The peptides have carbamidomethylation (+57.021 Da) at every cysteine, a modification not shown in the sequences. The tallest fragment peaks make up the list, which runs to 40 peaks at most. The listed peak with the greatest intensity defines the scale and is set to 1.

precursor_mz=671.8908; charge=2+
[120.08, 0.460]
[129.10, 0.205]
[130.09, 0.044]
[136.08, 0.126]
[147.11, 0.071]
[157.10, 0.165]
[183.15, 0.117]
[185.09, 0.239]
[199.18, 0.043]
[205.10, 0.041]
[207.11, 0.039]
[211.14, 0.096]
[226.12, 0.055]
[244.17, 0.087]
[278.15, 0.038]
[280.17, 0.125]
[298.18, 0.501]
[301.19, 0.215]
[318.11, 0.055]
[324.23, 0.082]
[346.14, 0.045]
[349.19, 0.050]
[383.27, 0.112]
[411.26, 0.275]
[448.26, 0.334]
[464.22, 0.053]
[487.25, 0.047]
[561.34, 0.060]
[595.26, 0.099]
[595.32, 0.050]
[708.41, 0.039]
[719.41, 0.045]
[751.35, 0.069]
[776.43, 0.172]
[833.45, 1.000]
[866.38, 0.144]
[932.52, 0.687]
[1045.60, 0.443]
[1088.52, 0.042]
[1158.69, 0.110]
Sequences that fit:
1) SPILVGGGTIFGPK [99%]
PTMs: none
Chemical formula: C63H103N15O17
Calculated monoisotopic mass: 1341.7656 Da
Protein match: Large ribosomal subunit protein uL4 (rplD, A0A0B7H216)
Interpreted peaks: imm F (120.08) | y(1)-H2O+ (129.10) | y(1)-NH3+ (130.09) | y(1)+ (147.11) | a(2)+ (157.10) | PI-CO internal (183.15) | b(2)+ (185.09) | PI internal (211.14) | y(2)+ (244.17) | b(3)-H2O+ (280.17) | b(3)+ (298.18) | y(3)+ (301.19) | PIL internal (324.23) | a(4)+ (383.27) | b(4)+ (411.26) | y(4)+ (448.26) | y(5)+ (561.34) | y(7)+ (719.41) | y(8)+ (776.43) | y(9)+ (833.45) | y(10)+ (932.52) | y(11)+ (1045.60) | y(12)+ (1158.69)

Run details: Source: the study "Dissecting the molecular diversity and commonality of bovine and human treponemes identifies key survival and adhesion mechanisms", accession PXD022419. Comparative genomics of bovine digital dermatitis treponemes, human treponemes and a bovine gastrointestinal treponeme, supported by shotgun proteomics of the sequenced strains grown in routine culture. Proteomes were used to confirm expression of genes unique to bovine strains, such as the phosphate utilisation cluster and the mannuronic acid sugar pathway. Sample details: organism: Treponema phagedenis; material: cell pellet. The proteins had been digested by trypsin. MS instrument: Q Exactive.